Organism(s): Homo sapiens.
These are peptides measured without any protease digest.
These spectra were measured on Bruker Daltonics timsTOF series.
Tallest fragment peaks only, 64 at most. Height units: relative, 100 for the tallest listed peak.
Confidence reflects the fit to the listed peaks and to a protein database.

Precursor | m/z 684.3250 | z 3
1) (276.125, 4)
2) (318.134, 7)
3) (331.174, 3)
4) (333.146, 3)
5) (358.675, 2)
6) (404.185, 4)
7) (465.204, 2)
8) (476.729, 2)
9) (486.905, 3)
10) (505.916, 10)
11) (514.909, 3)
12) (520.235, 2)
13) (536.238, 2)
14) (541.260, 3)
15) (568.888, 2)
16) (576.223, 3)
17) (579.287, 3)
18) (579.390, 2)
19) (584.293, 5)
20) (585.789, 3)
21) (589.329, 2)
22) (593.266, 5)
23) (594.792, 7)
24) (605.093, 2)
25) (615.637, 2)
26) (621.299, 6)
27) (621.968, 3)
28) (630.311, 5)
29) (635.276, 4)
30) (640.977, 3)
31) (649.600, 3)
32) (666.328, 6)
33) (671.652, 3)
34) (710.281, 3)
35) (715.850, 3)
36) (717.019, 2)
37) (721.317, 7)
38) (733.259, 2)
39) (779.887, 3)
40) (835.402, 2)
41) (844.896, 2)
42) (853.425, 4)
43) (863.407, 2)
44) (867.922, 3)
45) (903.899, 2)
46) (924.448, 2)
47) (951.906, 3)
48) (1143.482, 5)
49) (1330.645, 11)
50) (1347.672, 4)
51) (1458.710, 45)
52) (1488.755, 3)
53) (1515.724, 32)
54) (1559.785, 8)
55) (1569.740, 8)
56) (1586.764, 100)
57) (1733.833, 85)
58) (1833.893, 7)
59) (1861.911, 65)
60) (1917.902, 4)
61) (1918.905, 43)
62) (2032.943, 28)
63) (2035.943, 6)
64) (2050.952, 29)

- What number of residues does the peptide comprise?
  A total of 20 residues.

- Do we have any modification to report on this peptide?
  Nope.

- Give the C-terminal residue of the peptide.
  N (asparagine).

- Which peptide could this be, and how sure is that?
  1) SSRTFHRAASSAAQGAFQGN - 99%

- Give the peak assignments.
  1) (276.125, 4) unknown
2) (318.134, 7) y3
3) (331.174, 3) b3
4) (333.146, 3) unknown
5) (358.675, 2) b6²⁺
6) (404.185, 4) int QGAF
7) (465.204, 2) y4
8) (476.729, 2) unknown
9) (486.905, 3) unknown
10) (505.916, 10) unknown
11) (514.909, 3) unknown
12) (520.235, 2) unknown
13) (536.238, 2) y5
14) (541.260, 3) unknown
15) (568.888, 2) unknown
16) (576.223, 3) y6-NH3
17) (579.287, 3) b5
18) (579.390, 2) unknown
19) (584.293, 5) unknown
20) (585.789, 3) b11-H2O²⁺
21) (589.329, 2) unknown
22) (593.266, 5) y6
23) (594.792, 7) b11²⁺
24) (605.093, 2) unknown
25) (615.637, 2) unknown
26) (621.299, 6) b12-H2O²⁺
27) (621.968, 3) unknown
28) (630.311, 5) b12²⁺
29) (635.276, 4) unknown
30) (640.977, 3) unknown
31) (649.600, 3) unknown
32) (666.328, 6) unknown
33) (671.652, 3) unknown
34) (710.281, 3) unknown
35) (715.850, 3) unknown
36) (717.019, 2) unknown
37) (721.317, 7) y7
38) (733.259, 2) unknown
39) (779.887, 3) unknown
40) (835.402, 2) unknown
41) (844.896, 2) unknown
42) (853.425, 4) unknown
43) (863.407, 2) y9
44) (867.922, 3) unknown
45) (903.899, 2) unknown
46) (924.448, 2) unknown
47) (951.906, 3) unknown
48) (1143.482, 5) unknown
49) (1330.645, 11) b13
50) (1347.672, 4) unknown
51) (1458.710, 45) b14
52) (1488.755, 3) unknown
53) (1515.724, 32) b15
54) (1559.785, 8) unknown
55) (1569.740, 8) b16-NH3
56) (1586.764, 100) b16
57) (1733.833, 85) b17
58) (1833.893, 7) a18
59) (1861.911, 65) b18
60) (1917.902, 4) unknown
61) (1918.905, 43) b19
62) (2032.943, 28) unknown
63) (2035.943, 6) unknown
64) (2050.952, 29) precursor

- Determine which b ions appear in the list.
  b3, b5, b6, b11, b12, b13, b14, b15, b16, b17, b18 and b19.

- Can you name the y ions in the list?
  y3, y4, y5, y6, y7 and y9.